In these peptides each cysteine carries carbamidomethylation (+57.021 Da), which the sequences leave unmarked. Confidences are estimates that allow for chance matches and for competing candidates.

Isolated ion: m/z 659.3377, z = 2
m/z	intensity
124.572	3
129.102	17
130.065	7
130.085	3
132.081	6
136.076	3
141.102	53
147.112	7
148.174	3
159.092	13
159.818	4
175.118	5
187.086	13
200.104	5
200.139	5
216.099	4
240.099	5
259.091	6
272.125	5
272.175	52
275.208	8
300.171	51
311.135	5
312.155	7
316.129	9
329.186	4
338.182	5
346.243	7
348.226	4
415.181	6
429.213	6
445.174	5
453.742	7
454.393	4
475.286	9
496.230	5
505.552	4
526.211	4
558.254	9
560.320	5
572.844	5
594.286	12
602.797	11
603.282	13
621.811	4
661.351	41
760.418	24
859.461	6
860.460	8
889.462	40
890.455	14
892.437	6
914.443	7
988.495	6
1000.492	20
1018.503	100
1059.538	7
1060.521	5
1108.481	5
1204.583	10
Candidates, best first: {"LWEEVGEEAKK": 0.99}
Mods: none; Error: -0.3 ppm; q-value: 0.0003; Source protein: Cyclic nucleotide-gated channel beta-1 (CNGB1, Q14028); Order not fixed by the main ion series: G6-E7
Peak labels: 147.112 is y1; 275.208 is y2; 346.243 is y3; 475.286 is y4; 661.351 is y6; 760.418 is y7; 889.462 is y8; 1018.503 is y9; 1204.583 is y10; 602.797 is y10++; 300.171 is b2; 429.213 is b3; 558.254 is b4; 129.102 is y1-H2O; 130.085 is y1-NH3; 1000.492 is y9-H2O; 594.286 is y10-NH3++; 272.175 is a2; 200.139 is int AK; 259.091 is int EE; 316.129 is int WE; 415.181 is int EEVG; 445.174 is int WEE; 159.092 is imm(W)

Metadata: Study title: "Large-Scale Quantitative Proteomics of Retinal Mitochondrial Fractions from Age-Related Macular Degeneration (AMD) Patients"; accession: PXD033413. Material from Homo sapiens was analysed. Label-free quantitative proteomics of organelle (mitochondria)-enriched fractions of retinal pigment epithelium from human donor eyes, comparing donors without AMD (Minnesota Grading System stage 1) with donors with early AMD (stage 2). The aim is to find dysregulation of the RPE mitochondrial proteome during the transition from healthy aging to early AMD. Sample conditions: material: retinal pigment epithelium, organelle-enriched fraction; clinical group: early AMD (Minnesota Grading System stage 2). Enzyme: trypsin. Analysis was carried out on Orbitrap Fusion Lumos.